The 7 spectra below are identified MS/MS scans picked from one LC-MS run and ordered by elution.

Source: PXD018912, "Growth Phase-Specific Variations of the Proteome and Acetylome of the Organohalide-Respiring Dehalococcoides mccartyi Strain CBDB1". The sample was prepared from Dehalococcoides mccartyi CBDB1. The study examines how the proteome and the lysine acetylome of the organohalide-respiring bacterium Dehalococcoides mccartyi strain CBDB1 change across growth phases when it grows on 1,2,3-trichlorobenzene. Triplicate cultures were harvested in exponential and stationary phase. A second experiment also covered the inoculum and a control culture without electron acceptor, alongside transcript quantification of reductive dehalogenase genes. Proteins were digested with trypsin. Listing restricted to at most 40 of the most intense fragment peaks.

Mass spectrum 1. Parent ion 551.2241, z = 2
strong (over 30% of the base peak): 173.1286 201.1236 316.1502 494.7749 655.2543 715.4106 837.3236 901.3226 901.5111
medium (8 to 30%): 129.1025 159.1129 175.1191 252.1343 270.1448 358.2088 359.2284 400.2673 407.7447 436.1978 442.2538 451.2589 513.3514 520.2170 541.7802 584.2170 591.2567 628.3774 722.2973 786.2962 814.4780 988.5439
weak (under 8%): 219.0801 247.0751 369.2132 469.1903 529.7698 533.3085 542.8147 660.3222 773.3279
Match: SLDMADM[+15.9949]M[+15.9949]R, 0.99
Modified residues: oxidation on M7 and oxidation on M8
Calculated monoisotopic mass: 1100.4301 Da
Species: Dehalococcoides mccartyi
Fragment annotation:
| m/z | ion |
|---|---|
| 173.1286 | a_2 |
| 175.1191 | y_1 |
| 201.1236 | b_2 |
| 316.1502 | b_3 |
| 469.1903 | y_3 |
| 520.2170 | y_4-64 |
| 584.2170 | y_4 |
| 591.2567 | y_5-64 |
| 655.2543 | y_5 |
| 722.2973 | y_6-64 |
| 786.2962 | y_6 |
| 837.3236 | y_7-64 |
| 901.3226 | y_7 |

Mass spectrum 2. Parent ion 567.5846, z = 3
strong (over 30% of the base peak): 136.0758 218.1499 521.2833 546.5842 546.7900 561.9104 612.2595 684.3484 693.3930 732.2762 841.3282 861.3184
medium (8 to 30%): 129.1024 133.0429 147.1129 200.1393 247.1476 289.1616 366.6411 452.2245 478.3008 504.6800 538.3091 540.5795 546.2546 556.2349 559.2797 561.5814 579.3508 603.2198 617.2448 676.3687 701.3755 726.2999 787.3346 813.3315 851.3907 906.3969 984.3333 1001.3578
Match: C[+57.0215]ARNDDEM[+15.9949]NTFIAK, 0.99
Modified residues: carbamidomethylation on C1 and oxidation on M8
Calculated monoisotopic mass: 1699.7294 Da
Species: Dehalococcoides mccartyi
Fragment annotation:
| m/z | ion |
|---|---|
| 129.1024 | y_1-18 |
| 133.0429 | a_1 |
| 147.1129 | y_1 |
| 200.1393 | y_2-18 |
| 218.1499 | y_2 |
| 366.6411 | b_6^2+ |
| 478.3008 | y_4 |
| 504.6800 | b_8^2+ |
| 546.2546 | prec-64^3+ |
| 546.5842 | prec-64^3+ 13C |
| 561.5814 | prec-18^3+ |
| 561.9104 | prec-17^3+ |
| 579.3508 | y_5 |
| 603.2198 | b_10-18^2+ |
| 617.2448 | b_5 |
| 676.3687 | y_6-17 |
| 693.3930 | y_6 |
| 732.2762 | b_6 |
| 861.3184 | b_7 |

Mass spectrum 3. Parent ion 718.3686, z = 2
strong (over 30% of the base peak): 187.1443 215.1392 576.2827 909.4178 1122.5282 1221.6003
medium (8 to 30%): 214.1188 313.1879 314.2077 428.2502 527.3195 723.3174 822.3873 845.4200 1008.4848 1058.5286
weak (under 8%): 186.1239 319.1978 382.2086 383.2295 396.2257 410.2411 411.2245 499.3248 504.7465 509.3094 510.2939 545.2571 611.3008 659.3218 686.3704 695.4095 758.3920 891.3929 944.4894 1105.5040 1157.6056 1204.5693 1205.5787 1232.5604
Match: TIVNVSVM[+15.9949]PC[+57.0215]TAK, 0.99
Modified residues: oxidation on M8 and carbamidomethylation on C10
Calculated monoisotopic mass: 1434.7211 Da
Species: Dehalococcoides mccartyi
Fragment annotation:
| m/z | ion |
|---|---|
| 186.1239 | int(VN-28) |
| 187.1443 | a_2 |
| 214.1188 | int(VN) |
| 215.1392 | b_2 |
| 313.1879 | int(VNV) |
| 314.2077 | b_3 |
| 319.1978 | y_3 |
| 410.2411 | b_4-18 |
| 411.2245 | b_4-17 |
| 428.2502 | b_4 |
| 499.3248 | a_5 |
| 504.7465 | y_9^2+ |
| 509.3094 | b_5-18 |
| 510.2939 | b_5-17 |
| 527.3195 | b_5 |
| 576.2827 | y_5 |
| 611.3008 | y_11^2+ |
| 659.3218 | y_6-64 |
| 686.3704 | prec-64^2+ |
| 695.4095 | b_7-18 |
| 723.3174 | y_6 |
| 758.3920 | y_7-64 |
| 822.3873 | y_7 |
| 845.4200 | y_8-64 |
| 909.4178 | y_8 |
| 944.4894 | y_9-64 |
| 1008.4848 | y_9 |
| 1058.5286 | y_10-64 |
| 1105.5040 | y_10-17 |
| 1122.5282 | y_10 |
| 1157.6056 | y_11-64 |
| 1204.5693 | y_11-17 |
| 1205.5787 | y_11-17 13C |
| 1221.6003 | y_11 |

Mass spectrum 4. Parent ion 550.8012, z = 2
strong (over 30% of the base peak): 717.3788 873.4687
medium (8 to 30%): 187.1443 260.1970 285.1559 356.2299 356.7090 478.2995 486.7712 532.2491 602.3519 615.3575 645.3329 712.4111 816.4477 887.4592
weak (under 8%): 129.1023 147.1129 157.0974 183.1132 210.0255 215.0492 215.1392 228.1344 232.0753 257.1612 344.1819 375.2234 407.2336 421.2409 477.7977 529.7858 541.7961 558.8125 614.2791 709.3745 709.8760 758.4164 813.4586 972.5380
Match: AGVGVDNIDLK, 0.99
Modified residues: none
Calculated monoisotopic mass: 1099.5873 Da
Species: Dehalococcoides mccartyi
Fragment annotation:
| m/z | ion |
|---|---|
| 129.1023 | y_1-18 |
| 147.1129 | y_1 |
| 157.0974 | int(GV) |
| 228.1344 | b_3 |
| 257.1612 | a_4 |
| 260.1970 | y_2 |
| 285.1559 | b_4 |
| 375.2234 | y_3 |
| 486.7712 | y_9^2+ |
| 541.7961 | prec-18^2+ |
| 602.3519 | y_5 |
| 717.3788 | y_6 |
| 816.4477 | y_7 |
| 873.4687 | y_8 |
| 972.5380 | y_9 |
Likely also present: TIELLGNDAR (2+, m/z 551.30): b_2 215.1392, b_3 344.1819, y_5 532.2491, y_6 645.3329, y_7 758.4164, y_8 887.4592

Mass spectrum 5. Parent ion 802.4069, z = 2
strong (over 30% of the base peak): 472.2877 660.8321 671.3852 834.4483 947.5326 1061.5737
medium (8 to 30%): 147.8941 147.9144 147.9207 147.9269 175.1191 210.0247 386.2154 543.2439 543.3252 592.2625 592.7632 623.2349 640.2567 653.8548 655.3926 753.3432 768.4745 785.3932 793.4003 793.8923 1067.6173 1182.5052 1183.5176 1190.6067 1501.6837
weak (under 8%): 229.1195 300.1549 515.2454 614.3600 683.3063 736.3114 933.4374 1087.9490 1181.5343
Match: LDANENLYGAAPTVR, 0.99
Modified residues: none
Calculated monoisotopic mass: 1602.8002 Da
Species: Dehalococcoides mccartyi
Fragment annotation:
| m/z | ion |
|---|---|
| 175.1191 | y_1 |
| 229.1195 | b_2 |
| 300.1549 | b_3 |
| 472.2877 | y_4 |
| 515.2454 | a_5 |
| 543.2439 | b_5 |
| 543.3252 | y_5 |
| 614.3600 | y_6 |
| 640.2567 | b_6-17 |
| 671.3852 | y_7 |
| 753.3432 | b_7-17 |
| 793.4003 | prec-18^2+ |
| 793.8923 | prec-17^2+ |
| 834.4483 | y_8 |
| 933.4374 | b_8 |
| 947.5326 | y_9 |
| 1061.5737 | y_10 |
| 1190.6067 | y_11 |

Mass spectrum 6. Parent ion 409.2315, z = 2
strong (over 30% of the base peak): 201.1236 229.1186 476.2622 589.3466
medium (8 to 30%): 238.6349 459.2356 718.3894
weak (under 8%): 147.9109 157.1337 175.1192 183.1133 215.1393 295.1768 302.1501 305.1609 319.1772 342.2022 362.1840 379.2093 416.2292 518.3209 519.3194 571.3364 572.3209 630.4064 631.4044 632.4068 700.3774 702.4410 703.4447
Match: VEIPGFR, 0.99
Modified residues: none
Calculated monoisotopic mass: 816.4494 Da
Species: Dehalococcoides mccartyi
Fragment annotation:
| m/z | ion |
|---|---|
| 175.1192 | y_1 |
| 201.1236 | a_2 |
| 229.1186 | b_2 |
| 238.6349 | y_4^2+ |
| 295.1768 | y_5^2+ |
| 302.1501 | int(PGF) |
| 305.1609 | y_2-17 |
| 342.2022 | b_3 |
| 362.1840 | y_3-17 |
| 379.2093 | y_3 |
| 459.2356 | y_4-17 |
| 476.2622 | y_4 |
| 572.3209 | y_5-17 |
| 589.3466 | y_5 |
| 700.3774 | y_6-18 |
| 718.3894 | y_6 |

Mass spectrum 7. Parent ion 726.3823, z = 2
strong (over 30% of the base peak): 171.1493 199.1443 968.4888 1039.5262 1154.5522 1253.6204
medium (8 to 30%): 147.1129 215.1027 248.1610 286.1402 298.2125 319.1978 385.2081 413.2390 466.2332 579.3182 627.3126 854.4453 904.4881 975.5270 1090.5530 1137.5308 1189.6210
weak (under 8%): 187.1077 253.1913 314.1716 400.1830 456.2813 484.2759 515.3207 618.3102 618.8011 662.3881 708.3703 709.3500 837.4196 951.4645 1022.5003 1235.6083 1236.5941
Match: VVVDANQFLM[+15.9949]ATK, 0.99
Modified residues: oxidation on M10
Calculated monoisotopic mass: 1450.7490 Da
Species: Dehalococcoides mccartyi
Fragment annotation:
| m/z | ion |
|---|---|
| 147.1129 | y_1 |
| 171.1493 | a_2 |
| 187.1077 | int(VD-28) |
| 199.1443 | b_2 |
| 215.1027 | int(VD) |
| 248.1610 | y_2 |
| 286.1402 | int(VDA) |
| 298.2125 | b_3 |
| 314.1716 | int(VVD) |
| 319.1978 | y_3 |
| 385.2081 | int(VVDA) |
| 400.1830 | int(VDAN) |
| 413.2390 | b_4 |
| 456.2813 | a_5 |
| 466.2332 | y_4 |
| 484.2759 | b_5 |
| 515.3207 | y_5-64 |
| 579.3182 | y_5 |
| 618.3102 | y_11-18^2+ |
| 618.8011 | y_11-17^2+ |
| 627.3126 | y_11^2+ |
| 662.3881 | y_6-64 |
| 708.3703 | b_7-18 |
| 709.3500 | b_7-17 |
| 837.4196 | y_7-17 |
| 854.4453 | y_7 |
| 904.4881 | y_8-64 |
| 951.4645 | y_8-17 |
| 968.4888 | y_8 |
| 975.5270 | y_9-64 |
| 1022.5003 | y_9-17 |
| 1039.5262 | y_9 |
| 1090.5530 | y_10-64 |
| 1137.5308 | y_10-17 |
| 1154.5522 | y_10 |
| 1189.6210 | y_11-64 |
| 1235.6083 | y_11-18 |
| 1236.5941 | y_11-17 |
| 1253.6204 | y_11 |